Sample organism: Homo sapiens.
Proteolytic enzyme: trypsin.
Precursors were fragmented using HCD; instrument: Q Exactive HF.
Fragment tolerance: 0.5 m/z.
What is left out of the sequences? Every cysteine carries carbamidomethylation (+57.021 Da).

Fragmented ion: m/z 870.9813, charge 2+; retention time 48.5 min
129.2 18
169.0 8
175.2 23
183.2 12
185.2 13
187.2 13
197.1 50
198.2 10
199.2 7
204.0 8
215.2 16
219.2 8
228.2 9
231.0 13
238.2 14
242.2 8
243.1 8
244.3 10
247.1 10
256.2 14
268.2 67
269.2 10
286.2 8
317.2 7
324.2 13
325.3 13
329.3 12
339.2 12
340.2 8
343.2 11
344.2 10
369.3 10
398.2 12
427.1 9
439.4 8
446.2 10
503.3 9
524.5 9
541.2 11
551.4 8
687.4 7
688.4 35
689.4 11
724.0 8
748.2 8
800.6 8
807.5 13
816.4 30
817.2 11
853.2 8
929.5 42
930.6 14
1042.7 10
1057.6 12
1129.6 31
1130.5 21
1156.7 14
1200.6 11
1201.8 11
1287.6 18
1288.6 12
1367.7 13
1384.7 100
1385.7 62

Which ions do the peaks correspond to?
- y1, 175.2
- y4, 503.3
- y6, 688.4
- y7, 816.4
- y8, 929.5
- y9, 1042.7
- y10, 1129.6
- y11, 1200.6
- y12, 1287.6
- y13, 1384.7
- b2, 215.2
- b3, 286.2
- b6, 541.2
- y3-H2O, 398.2
- y13-NH3, 1367.7
- b2-H2O, 197.1
- b3-H2O, 268.2
- b4-H2O, 339.2
- a2, 187.2
- a4, 329.3
- y6 13C, 689.4
- y7 13C, 817.2
- y8 13C, 930.6
- y10 13C, 1130.5
- y12 13C, 1288.6
- y13 13C, 1385.7

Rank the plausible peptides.
1) LTAAPSASLLQGQSQIR (0.99)

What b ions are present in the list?
b2, b3 and b6.

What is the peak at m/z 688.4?
m/z 688.4 is assigned as y6, that is, the last 6 residues (GQSQIR), charge 1+.

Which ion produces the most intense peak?
m/z 1384.7 is identified as y13, representing the last 13 residues (PSASLLQGQSQIR), charge 1+.